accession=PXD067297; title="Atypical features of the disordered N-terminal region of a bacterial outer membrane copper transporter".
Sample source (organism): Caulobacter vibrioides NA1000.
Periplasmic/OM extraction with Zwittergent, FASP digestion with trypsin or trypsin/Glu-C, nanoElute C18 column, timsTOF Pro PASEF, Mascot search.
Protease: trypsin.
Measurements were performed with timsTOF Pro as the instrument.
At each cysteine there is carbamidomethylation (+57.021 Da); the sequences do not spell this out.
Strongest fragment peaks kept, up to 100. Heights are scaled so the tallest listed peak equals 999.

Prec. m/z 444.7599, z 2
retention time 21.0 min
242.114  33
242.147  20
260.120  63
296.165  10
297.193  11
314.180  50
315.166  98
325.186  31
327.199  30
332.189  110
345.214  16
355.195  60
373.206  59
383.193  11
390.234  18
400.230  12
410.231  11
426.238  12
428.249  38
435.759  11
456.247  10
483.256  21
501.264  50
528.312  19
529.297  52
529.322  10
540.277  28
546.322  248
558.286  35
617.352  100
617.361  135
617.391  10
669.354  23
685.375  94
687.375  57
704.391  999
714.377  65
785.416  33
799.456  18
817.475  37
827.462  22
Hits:
* ALSATLQGK (confidence 0.99)
Molecular formula: C38H69N11O13 | Calculated mass: 887.5076 Da | Precursor error: -2.7 ppm | Share of listed intensity explained: 74% | Taxon: Caulobacter vibrioides | Neutral mass: 887.505 Da | Order not shown by the fragments: T5-L6, G8-K9
Ions assigned:
y7: 704.39
y5: 546.32
y6: 617.36
y3: 332.19
y3-NH3: 315.17
b7: 685.38
internal LSAT: 373.21
y5-NH3: 529.30
y3-H2O: 314.18
y4-NH3: 428.25
y8: 817.48
b4-H2O: 325.19
internal LQ: 242.15
y5-H2O: 528.31
y8-H2O: 799.46
y8-H2O²⁺: 400.23
b5-H2O: 426.24
prec-H2O²⁺: 435.76